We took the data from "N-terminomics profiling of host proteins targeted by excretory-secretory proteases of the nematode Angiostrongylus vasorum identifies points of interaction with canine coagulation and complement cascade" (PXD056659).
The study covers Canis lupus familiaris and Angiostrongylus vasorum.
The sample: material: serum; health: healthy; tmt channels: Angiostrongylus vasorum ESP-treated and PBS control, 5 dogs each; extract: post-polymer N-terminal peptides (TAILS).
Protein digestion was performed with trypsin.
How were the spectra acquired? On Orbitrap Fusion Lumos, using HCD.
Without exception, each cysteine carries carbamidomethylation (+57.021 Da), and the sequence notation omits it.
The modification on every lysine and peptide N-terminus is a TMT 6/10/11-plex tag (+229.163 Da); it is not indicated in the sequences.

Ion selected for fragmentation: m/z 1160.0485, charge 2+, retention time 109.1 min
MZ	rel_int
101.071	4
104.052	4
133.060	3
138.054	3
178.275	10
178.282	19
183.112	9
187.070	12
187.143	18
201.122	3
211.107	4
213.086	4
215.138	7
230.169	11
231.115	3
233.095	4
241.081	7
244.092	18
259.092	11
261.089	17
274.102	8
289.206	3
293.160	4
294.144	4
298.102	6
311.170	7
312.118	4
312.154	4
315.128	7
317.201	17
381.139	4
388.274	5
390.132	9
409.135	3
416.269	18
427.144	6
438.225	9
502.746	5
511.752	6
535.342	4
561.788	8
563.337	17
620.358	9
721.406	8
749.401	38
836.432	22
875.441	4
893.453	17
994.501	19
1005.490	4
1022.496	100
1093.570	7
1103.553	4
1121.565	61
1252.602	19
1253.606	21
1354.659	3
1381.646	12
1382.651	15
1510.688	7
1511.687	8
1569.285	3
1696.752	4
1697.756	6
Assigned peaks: 101.071 = immonium Q; 104.052 = immonium M; 183.112 = VT-H2O internal; 187.070 = GE internal; 187.143 = TL-CO internal; 201.122 = VT internal; 215.138 = TL internal; 230.169 = whole tag; 231.115 = VM internal; 233.095 = ME-CO internal; 241.081 = EE-H2O internal; 244.092 = DQ internal; 259.092 = EE internal; 261.089 = ME internal; 274.102 = GES internal; 289.206 = a1; 315.128 = ADQ internal; 317.201 = b1; 388.274 = a2; 390.132 = MEE internal; 416.269 = b2; 535.342 = a3; 563.337 = b3; 620.358 = b4; 721.406 = a5; 749.401 = b5; 836.432 = b6; 875.441 = b7-H2O; 893.453 = b7; 994.501 = a8; 1022.496 = b8; 1093.570 = a9; 1103.553 = b9-H2O; 1121.565 = b9; 1252.602 = b10; 1253.606 = b10 iso1; 1381.646 = b11; 1382.651 = b11 iso1; 1510.688 = b12; 1511.687 = b12 iso1; 1696.752 = b14; 1697.756 = b14 iso1
Possible sequences:
* SVFGESGEVMEEADQVTLY - 99%
Intensity explained: 83%
Bond coverage: 13 of 18
Neutral mass: 2318.082 Da
Termini: one end was not made by the enzyme